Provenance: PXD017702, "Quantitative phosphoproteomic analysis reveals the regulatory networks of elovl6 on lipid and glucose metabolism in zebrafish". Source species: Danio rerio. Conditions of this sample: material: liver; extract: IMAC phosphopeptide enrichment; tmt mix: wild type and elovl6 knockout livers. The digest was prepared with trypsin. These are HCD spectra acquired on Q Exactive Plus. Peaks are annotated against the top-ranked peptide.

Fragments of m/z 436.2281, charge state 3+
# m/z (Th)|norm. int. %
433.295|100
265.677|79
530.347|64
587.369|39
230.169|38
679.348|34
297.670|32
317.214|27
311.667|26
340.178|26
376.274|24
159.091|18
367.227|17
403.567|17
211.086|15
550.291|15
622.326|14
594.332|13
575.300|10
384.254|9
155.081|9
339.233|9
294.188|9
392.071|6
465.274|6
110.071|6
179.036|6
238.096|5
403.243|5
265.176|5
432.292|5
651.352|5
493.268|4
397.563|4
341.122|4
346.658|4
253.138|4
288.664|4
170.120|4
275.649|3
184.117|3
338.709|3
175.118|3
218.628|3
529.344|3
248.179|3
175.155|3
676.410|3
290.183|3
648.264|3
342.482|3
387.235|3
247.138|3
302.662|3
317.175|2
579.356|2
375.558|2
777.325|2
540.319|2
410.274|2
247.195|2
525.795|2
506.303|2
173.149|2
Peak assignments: 376.274 -> y1 +K(tmt) | 433.295 -> y2 +G | 530.347 -> y3 +P | 265.677 -> y3^2 | 587.369 -> y4 +G | 294.188 -> y4^2 | 367.227 -> b1 +(tmt)-H | 184.117 -> b1^2 | 777.325 -> b4 +S(ph)WG | 218.628 -> b2-H3PO4^2 | 622.326 -> b3-H3PO4 | 311.667 -> b3-H3PO4^2 | 679.348 -> b4-H3PO4 | 340.178 -> b4-H3PO4^2 | 339.233 -> a1 | 403.567 -> precursor-H3PO4^3 | 155.081 -> internal-GP | 110.071 -> imm H | 159.091 -> imm W | 230.169 -> whole tag
Potential peptides:
* (tmt)-HS(ph)WGPGK(tmt) 99%
Formula: C51[13C]8H90N13[15N]2O16P
Monoisotopic mass: 1305.6637 Da
Error: -0.9 ppm
Explained intensity: 69%
Bonds covered: 5 of 6
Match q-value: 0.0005
Order taken from the database: S2-W3